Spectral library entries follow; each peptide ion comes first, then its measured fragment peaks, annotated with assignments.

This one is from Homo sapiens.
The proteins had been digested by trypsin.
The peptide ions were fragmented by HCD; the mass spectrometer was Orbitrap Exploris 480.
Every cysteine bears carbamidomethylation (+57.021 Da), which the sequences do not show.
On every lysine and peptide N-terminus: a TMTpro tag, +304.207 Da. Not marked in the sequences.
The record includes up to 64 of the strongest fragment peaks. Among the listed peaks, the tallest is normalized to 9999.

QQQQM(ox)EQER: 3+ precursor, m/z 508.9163
619.419/9999; 310.213/5502; 433.272/4160 "b1"; 175.119/2734 "y1"; 305.214/2502 "intact tag"; 438.253/1782; 644.298/1745 "y5-64"; 561.330/1661 "b2"
270.155/1561; 561.262/1551 "y4"; 417.243/1460; 438.746/1452; 772.357/1439 "y6-64"; 240.097/1334; 453.259/1258; 432.248/1183
719.399/1051; 432.219/1036 "y3"; 602.393/987; 563.298/900; 360.203/867; 755.330/857; 322.240/855; 708.297/829 "y5"
450.298/792; 304.161/768 "y2"; 110.071/759; 217.140/673; 543.251/671 "y4-18"; 832.447/630; 158.092/610 "y1-17"; 405.277/600 "a1"
112.087/586 "immonium R-17"; 230.170/520; 689.389/499 "b3"; 416.726/477; 836.355/476 "y6"; 905.510/450; 434.254/445; 323.225/438
369.208/410; 544.302/408 "b2-17"; 677.380/393; 900.415/383 "y7-64"; 115.086/382; 415.193/376 "y3-17"; 416.246/373; 195.076/365
737.411/355; 272.656/334; 465.301/330; 281.168/318; 533.335/313 "a2"; 617.272/301; 754.344/296; 883.388/285
458.878/277; 819.328/275 "y6-17"; 445.308/275; 571.246/271; 351.129/245; 866.363/245; 289.682/242; 875.499/237
Probability: 99%

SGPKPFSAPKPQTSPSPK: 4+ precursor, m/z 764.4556
418.298/9999; 517.366/7597; 659.440/6696; 588.403/6395; 305.214/6037 "intact tag"; 742.416/5900; 732.458/5586 "y4"; 548.372/5460 "y2"
230.170/4580; 1145.646/4256 "y8"; 966.565/3387; 489.814/2797 "b4^2"; 890.483/2781; 175.119/2705; 965.560/2665; 690.909/2599 "b8^2"
451.319/2571 "y1"; 1067.033/2513; 838.002/2339 "y10^2"; 1372.798/2283; 819.488/2169 "y5"; 637.393/2138 "b10^3"; 1068.536/1804; 775.125/1787 "b14^3"
323.224/1769; 978.622/1664 "b4"; 920.535/1625 "y6"; 655.391/1537 "b7^2"; 877.526/1537; 388.288/1490; 1370.775/1471; 226.118/1467
1282.675/1440; 728.420/1432; 171.076/1426; 233.180/1415; 1106.560/1395; 392.246/1368 "b1"; 594.327/1327; 1039.098/1236 "y14^2"
530.361/1228 "y2-18"; 688.368/1213; 702.364/1197; 1327.703/1165; 120.081/1036 "immonium F"; 676.913/958; 475.320/921; 1322.687/917
760.452/912; 362.236/909; 932.550/898 "PKPFSA internal"; 942.549/880; 390.303/853; 155.081/848; 836.487/848 "b16^3"; 888.446/834
1375.661/829; 110.071/825; 955.582/816 "b10^2"; 274.690/812 "y2^2"; 509.303/803; 635.404/783 "y3"; 759.951/779 "precursor-18^4"; 909.407/761
Probability: 99%

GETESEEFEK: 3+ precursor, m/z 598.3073
120.080/9999 "immonium F"; 451.319/7734 "y1"; 580.361/6020 "y2"; 721.367/4929 "b4"; 727.429/2905 "y3"; 790.388/2883 "b5-18"; 937.440/2746 "b6"; 592.324/2732 "b3"
491.277/2524 "b2"; 808.398/2484 "b5"; 1066.483/2313 "b7"; 199.071/1709 "ES-18 internal"; 217.081/1560 "ES internal"; 562.350/1553 "y2-18"; 574.314/1439 "b3-18"; 230.170/1400
249.123/1396 "EF-28 internal"; 231.112/1191; 305.214/1185 "intact tag"; 693.372/1019 "a4"; 189.086/857 "ES-28 internal"; 259.092/818 "EE internal"; 241.081/817 "EE-18 internal"; 362.235/801 "b1"
856.470/771 "y4"; 352.182/763; 919.430/728 "b6-18"; 909.446/695 "a6"; 277.118/647 "EF internal"; 388.287/601; 329.193/600; 703.357/551 "b4-18"
323.224/545; 281.679/524 "y2-18^2"; 1038.489/489 "a7"; 171.076/487; 175.118/486; 395.698/482; 287.661/448; 300.118/432
386.692/426; 328.113/422 "ESE-18 internal"; 231.097/413 "ET internal"; 789.402/410; 233.180/407; 346.124/404 "ESE internal"; 534.355/400; 772.377/392
444.218/380; 838.461/378 "y4-18"; 780.405/377 "a5"; 181.060/363; 661.344/360; 564.328/321 "a3"; 463.282/312 "a2"; 460.219/271
213.086/257 "ET-18 internal"; 548.350/251; 548.300/248; 259.107/247 "EF-18 internal"; 153.065/228; 148.060/226; 404.703/210; 110.071/209
Probability: 99%

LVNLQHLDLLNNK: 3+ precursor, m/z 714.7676
110.071/9999 "immonium H"; 872.550/7885 "b5"; 619.363/6801 "b8^2"; 631.409/4794 "b3"; 679.405/3762 "y3"; 744.493/3488 "b4"; 451.319/2986 "y1"; 418.297/2427 "b1"
505.308/2396 "b6^2"; 565.361/2176 "y2"; 792.488/2149 "y4"; 517.366/1933 "b2"; 305.214/1882 "intact tag"; 1020.598/1748 "y6"; 230.170/1612; 603.377/1265
905.571/1125 "y5"; 675.905/1120 "b9^2"; 561.850/1110 "b7^2"; 120.080/1109; 602.375/1064; 1133.684/1045 "y7"; 388.287/984; 610.850/983 "b8-17^2"
323.224/936; 761.518/890; 607.849/872; 366.177/869 "HLD internal"; 390.303/784 "a1"; 491.310/722; 251.150/680 "HL internal"; 844.557/673 "a5"
348.165/653; 136.075/647; 687.464/645; 661.908/621; 716.507/588; 233.180/568; 223.155/491 "HL-28 internal"; 662.376/474 "y3-17"
1270.747/442 "y8"; 635.873/424 "y8^2"; 232.177/421; 372.750/421; 316.208/395; 991.579/394; 159.091/388; 1009.607/386 "b6"
477.209/385; 479.260/372 "HLDL internal"; 437.293/369; 175.119/366; 1082.600/348; 496.303/345 "b6-18^2"; 716.460/343; 593.853/330
690.371/316; 871.549/309; 417.295/308; 281.178/308; 221.103/297; 803.458/297; 483.313/296; 546.357/295
Probability: 99%

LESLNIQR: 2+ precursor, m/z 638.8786
1121.633/9999; 1120.629/6542; 1116.618/6315; 1119.626/5254; 1115.617/4029; 175.119/3846 "y1"; 861.498/3145 "b5"; 323.224/3083
730.418/2247 "y6"; 451.319/2004; 305.214/1908 "intact tag"; 1104.610/1885; 230.170/1873; 110.071/1540; 634.372/1506 "b3"; 747.455/1462 "b4"
1047.589/1187; 418.298/1106 "b1"; 859.461/1089 "y7"; 120.080/1064; 547.340/1021 "b2"; 1103.608/1017; 1099.593/976; 286.150/960 "y2-17"
1102.604/803; 1098.592/743; 158.092/699 "y1-17"; 136.075/689; 972.546/670; 233.180/609; 1149.630/597; 616.362/528 "b3-18"
1148.625/526; 390.303/524 "a1"; 974.581/514 "b6"; 513.276/478 "y4-17"; 388.287/473; 159.091/471; 564.401/453; 1147.621/444
530.303/433 "y4"; 416.261/429 "y3"; 303.177/429 "y2"; 112.087/427 "immonium R-17"; 124.627/426; 1045.584/416; 1101.603/410; 277.223/397
124.738/395; 200.139/389; 269.124/380; 228.134/379; 232.177/375; 833.504/362 "a5"; 643.386/346 "y5"; 116.070/345
268.139/330; 1145.615/330; 719.463/326 "a4"; 399.234/309 "y3-17"; 631.408/299; 518.324/291; 242.149/285; 729.445/269 "b4-18"
Probability: 99%